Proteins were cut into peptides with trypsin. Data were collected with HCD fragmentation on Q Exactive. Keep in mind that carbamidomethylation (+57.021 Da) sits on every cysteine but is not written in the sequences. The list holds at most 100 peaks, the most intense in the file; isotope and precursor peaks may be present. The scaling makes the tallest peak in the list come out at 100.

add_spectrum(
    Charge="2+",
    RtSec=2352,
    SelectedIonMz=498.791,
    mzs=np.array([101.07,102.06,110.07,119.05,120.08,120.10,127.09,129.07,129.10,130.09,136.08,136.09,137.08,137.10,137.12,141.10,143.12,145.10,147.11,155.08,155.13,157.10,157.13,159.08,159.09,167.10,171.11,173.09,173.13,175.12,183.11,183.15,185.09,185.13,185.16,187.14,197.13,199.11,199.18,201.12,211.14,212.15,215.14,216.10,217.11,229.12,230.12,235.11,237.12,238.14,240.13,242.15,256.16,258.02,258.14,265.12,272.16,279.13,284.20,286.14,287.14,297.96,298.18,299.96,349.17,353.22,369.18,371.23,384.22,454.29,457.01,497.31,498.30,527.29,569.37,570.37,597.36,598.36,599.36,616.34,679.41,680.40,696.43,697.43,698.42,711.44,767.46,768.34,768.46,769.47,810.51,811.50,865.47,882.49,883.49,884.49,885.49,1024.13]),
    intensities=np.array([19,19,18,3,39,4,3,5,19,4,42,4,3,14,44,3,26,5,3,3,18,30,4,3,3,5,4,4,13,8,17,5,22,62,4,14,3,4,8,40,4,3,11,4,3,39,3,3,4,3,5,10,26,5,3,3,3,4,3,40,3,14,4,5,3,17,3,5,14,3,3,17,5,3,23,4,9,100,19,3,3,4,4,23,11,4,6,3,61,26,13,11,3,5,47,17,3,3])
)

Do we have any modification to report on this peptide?
Yes. To be listed: a heavy SILAC label on R9.

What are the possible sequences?
IDGITIQAR[+10.0083] 99%

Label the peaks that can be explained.
185.13,y1
256.16,y2
384.22,y3
598.36,y5
711.44,y6
768.46,y7
883.49,y8
229.12,b2
286.14,b3
865.47,y8-H2O
201.12,a2
258.14,a3
272.16,internal GIT
101.07,imm(Q)
230.12,b2 M+1
287.14,b3 M+1
599.36,y5 M+1
769.47,y7 M+1
884.49,y8 M+1
885.49,y8 M+2

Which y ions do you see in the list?
y1, y2, y3, y5, y6, y7 and y8.

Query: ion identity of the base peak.
The peak at m/z 598.36 belongs to y5, i.e. the last 5 residues (TIQAR), charge 1+.